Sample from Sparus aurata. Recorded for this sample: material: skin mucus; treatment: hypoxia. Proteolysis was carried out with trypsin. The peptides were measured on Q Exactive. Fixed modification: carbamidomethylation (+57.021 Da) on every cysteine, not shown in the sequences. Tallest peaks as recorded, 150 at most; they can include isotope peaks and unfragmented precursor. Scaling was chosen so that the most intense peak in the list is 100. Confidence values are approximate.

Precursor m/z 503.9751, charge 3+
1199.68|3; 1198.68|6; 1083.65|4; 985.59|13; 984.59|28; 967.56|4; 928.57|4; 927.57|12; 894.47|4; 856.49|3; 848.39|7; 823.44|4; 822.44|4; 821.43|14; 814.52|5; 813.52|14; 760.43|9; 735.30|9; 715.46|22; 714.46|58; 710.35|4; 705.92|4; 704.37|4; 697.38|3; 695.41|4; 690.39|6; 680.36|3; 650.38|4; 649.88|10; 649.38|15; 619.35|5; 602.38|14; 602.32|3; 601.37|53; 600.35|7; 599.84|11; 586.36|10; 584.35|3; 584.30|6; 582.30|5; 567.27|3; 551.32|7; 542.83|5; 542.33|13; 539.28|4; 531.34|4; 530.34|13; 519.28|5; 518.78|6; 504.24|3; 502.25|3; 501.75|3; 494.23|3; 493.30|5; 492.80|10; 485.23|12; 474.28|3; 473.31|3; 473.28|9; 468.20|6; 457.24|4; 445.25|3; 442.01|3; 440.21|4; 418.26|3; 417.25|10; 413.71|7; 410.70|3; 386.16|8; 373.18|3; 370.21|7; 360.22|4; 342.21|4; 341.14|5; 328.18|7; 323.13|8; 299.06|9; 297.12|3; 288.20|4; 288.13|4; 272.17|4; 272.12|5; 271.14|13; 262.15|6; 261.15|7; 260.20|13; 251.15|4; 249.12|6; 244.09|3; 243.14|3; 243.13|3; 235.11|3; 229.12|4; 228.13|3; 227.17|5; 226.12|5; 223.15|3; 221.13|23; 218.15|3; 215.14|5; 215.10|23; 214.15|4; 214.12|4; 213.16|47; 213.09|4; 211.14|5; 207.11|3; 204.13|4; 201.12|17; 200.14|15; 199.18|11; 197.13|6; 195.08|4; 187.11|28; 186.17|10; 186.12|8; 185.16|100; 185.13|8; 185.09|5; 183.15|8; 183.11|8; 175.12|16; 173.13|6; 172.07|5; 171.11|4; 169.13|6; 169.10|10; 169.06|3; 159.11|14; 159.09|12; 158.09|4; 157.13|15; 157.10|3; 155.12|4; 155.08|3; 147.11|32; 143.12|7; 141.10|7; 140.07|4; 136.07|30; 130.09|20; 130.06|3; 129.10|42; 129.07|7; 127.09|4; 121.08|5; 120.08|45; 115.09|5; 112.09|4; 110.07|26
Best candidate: VLVDVGNVIAINRK
Assignment confidence: confident
Other contenders: none
PTMs: none; Chemical formula: C67H120N20O19; Calculated mass: 1508.9039 Da; Error: -0.3 ppm; Intensity explained: 47%; Source protein: PARP catalytic domain-containing protein (A0A671XHZ7); Species: Sparus aurata; Measured neutral mass: 1508.903 Da
Explained peaks: Imm-R-NH3 112.09; y1-H2O 129.10; y1-NH3 130.09; y1 147.11; a2 185.16; a2 iso1 186.17; b2 213.16; internal VGN 271.14; internal DVG 272.12; internal LVD 328.18; internal VGNV 370.21; internal DVGN 386.16; y3 417.25; y3 iso1 418.26; y9 2+ 492.80; y9 2+ iso1 493.30; y4 530.34; y4 iso1 531.34; y10 2+ 542.33; y10 2+ iso1 542.83; y5-NH3 584.35; y11 2+ 599.84; y11 2+ iso1 600.35; y5 601.37; y5 iso1 602.38; y12 2+ 649.38; y12 2+ iso1 649.88; y12 2+ iso2 650.38; b7-NH3 680.36; b7 697.38; y13 2+ 705.92; y6 714.46; y6 iso1 715.46; y7 813.52; y7 iso1 814.52; y8 927.57; y8 iso1 928.57; y9-NH3 967.56; y9 984.59; y9 iso1 985.59; y10 1083.65; y11 1198.68; y11 iso1 1199.68